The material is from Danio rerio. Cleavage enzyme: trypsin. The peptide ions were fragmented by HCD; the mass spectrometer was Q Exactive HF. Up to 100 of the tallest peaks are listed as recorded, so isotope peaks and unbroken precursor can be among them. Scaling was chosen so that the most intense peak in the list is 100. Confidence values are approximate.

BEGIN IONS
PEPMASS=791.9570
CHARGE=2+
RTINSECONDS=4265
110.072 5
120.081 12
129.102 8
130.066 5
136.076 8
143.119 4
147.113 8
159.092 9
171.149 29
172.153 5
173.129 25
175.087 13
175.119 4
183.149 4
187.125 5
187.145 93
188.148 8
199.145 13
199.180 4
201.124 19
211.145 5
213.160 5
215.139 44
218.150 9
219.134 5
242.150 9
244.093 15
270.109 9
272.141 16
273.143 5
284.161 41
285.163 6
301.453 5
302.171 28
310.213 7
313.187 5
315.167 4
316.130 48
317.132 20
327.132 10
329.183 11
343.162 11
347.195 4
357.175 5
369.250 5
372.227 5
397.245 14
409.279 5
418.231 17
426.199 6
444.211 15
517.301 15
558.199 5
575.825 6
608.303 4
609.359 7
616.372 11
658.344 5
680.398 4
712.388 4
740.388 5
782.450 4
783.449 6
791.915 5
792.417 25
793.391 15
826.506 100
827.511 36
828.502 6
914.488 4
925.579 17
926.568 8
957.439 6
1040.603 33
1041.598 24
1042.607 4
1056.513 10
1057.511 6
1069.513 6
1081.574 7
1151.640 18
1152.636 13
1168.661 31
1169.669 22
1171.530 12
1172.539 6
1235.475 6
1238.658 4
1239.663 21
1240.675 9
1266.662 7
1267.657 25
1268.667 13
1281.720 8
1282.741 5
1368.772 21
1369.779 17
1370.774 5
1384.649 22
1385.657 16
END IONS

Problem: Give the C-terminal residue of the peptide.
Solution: That is lysine (K).

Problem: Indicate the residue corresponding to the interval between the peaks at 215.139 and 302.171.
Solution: Gap of 87.032 observed, consistent with residue mass 87.032 for serine (S).

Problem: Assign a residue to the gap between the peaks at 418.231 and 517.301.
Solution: The interval measures 99.070 and matches valine (V), residue mass 99.068.

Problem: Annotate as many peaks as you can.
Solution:
147.113	y1
218.150	y2
347.195	y3
418.231	y4
517.301	y5
616.372	y6
826.506	y8
925.579	y9
1040.603	y10
1168.661	y11
1368.772	y13
215.139	b2
302.171	b3
658.344	b6
129.102	y1-H2O
201.124	y2-NH3
329.183	y3-H2O
1151.640	y11-NH3
575.825	y11-H2O(2+)
284.161	b3-H2O
397.245	b4-H2O
740.388	b7-NH3
187.145	a2
783.449	parent-NH3(2+)
171.149	int. VV-CO
183.149	int. PI-CO
199.145	int. VV
211.145	int. PI
213.160	int. IV
242.150	int. IQ
244.093	int. QD
310.213	int. VPI
343.162	int. QDV
409.279	int. VPIV
444.211	int. SIQD
609.359	int. PIVVAE
172.153	int. VV-CO M+1
188.148	a2 M+1
285.163	b3-H2O M+1
827.511	y8 M+1
1041.598	y10 M+1
1042.607	y10 M+2
1152.636	y11-NH3 M+1
1169.669	y11 M+1
1369.779	y13 M+1
1370.774	y13 M+2

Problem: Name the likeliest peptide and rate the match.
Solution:
1. TISIQDVPIVVAEAK [secure]

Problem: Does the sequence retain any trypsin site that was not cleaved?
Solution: No missed sites.

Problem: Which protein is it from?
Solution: Integrin alpha-6 isoform X1 (itga6l, A0A8M9QPM6), residues 753 to 767.

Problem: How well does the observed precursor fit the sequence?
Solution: The m/z calculates to 791.9562, so the error is +1.1 ppm.